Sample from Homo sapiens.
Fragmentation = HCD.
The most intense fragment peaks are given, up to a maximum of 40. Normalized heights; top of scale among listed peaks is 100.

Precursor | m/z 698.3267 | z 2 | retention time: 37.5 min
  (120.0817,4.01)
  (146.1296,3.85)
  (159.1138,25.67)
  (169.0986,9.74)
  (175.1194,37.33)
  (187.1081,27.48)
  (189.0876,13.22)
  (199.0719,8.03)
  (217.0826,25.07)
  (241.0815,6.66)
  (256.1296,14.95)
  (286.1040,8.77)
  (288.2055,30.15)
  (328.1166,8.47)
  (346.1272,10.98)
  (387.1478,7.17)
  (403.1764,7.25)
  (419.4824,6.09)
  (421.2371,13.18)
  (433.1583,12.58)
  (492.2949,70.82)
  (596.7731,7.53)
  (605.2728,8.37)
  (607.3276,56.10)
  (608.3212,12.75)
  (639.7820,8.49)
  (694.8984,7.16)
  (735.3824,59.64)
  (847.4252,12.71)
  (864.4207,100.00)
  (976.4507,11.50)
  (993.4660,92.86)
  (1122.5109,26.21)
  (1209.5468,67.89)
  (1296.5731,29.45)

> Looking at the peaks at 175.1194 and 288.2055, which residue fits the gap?
The difference is 113.0861, which corresponds to leucine or isoleucine (L/I), residue mass 113.0841.

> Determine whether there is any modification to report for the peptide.
Negative.

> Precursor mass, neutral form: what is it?
The m/z less the proton mass (1.00728), all multiplied by 2, is 1394.639 Da.

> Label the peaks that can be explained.
imm. F 120.0817; a(2) 159.1138; b(2)-H2O 169.0986; y(1) 175.1194; b(2) 187.1081; int. SE-CO 189.0876; int. SE-H2O 199.0719; int. SE 217.0826; b(3)-H2O 256.1296; y(2) 288.2055; int. SEE-H2O 328.1166; int. SEE 346.1272; b(4) 403.1764; int. SSEE 433.1583; y(4) 492.2949; y(10)++ 605.2728; y(5) 607.3276; y(11)-H2O++ 639.7820; y(6) 735.3824; y(7) 864.4207; y(8)-NH3 976.4507; y(8) 993.4660; y(9) 1122.5109; y(10) 1209.5468; y(11) 1296.5731

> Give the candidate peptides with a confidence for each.
VSSEEEQDGFIR 0.99

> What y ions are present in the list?
y1, y2, y4, y5, y6, y7, y8, y9, y10 and y11.

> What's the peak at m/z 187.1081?
m/z: 187.1081 | Ion: b(2) | Description: the first 2 residues (VS), charge 1+

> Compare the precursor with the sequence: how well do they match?
Against the calculated m/z of 698.3230, the error is +5.3 ppm.

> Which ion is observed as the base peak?
m/z 864.4207 is assigned as y(7), that is, the last 7 residues (EQDGFIR), charge 1+.